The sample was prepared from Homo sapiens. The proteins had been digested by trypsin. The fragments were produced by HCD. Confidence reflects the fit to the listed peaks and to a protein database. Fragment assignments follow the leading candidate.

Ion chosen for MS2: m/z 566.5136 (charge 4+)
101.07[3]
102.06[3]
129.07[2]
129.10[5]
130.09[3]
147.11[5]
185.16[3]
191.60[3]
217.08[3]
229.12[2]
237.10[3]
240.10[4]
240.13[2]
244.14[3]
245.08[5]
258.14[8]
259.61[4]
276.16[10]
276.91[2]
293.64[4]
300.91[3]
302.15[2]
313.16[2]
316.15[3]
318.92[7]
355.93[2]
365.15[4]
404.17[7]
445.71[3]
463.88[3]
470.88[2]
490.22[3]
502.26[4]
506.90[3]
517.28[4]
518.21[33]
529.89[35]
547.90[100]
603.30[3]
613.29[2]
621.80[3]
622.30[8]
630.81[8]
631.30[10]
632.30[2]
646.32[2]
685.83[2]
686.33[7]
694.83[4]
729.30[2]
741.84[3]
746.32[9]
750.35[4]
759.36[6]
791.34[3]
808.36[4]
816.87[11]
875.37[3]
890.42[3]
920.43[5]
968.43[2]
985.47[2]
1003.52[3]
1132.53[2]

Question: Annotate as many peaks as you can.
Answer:
- y1+, 147.11
- y2+, 276.16
- y7+, 890.42
- y7++, 445.71
- y8++, 502.26
- y9+, 1132.53
- y10++, 630.81
- y11++, 694.83
- y12++, 759.36
- y13++, 816.87
- b2+, 244.14
- b3+, 404.17
- b4+, 518.21
- b4++, 259.61
- b5+, 631.30
- b5++, 316.15
- b6+, 746.32
- b7+, 875.37
- y1-H2O+, 129.10
- y1-NH3+, 130.09
- y2-H2O+, 258.14
- y10-H2O++, 621.80
- y10-NH3++, 622.30
- y11-H2O++, 685.83
- y11-NH3++, 686.33
- y12-H2O++, 750.35
- y13-NH3++, 808.36
- b5-H2O+, 613.29
- b6-NH3+, 729.30
- b6-NH3++, 365.15
- a4+, 490.22
- a5+, 603.30
- internal DE-CO, 217.08
- internal LD, 229.12
- internal DE, 245.08
- immonium Q, 101.07
- immonium E, 102.06

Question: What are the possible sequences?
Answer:
  RSC(cam)NLDEQQELVERDDEK - confident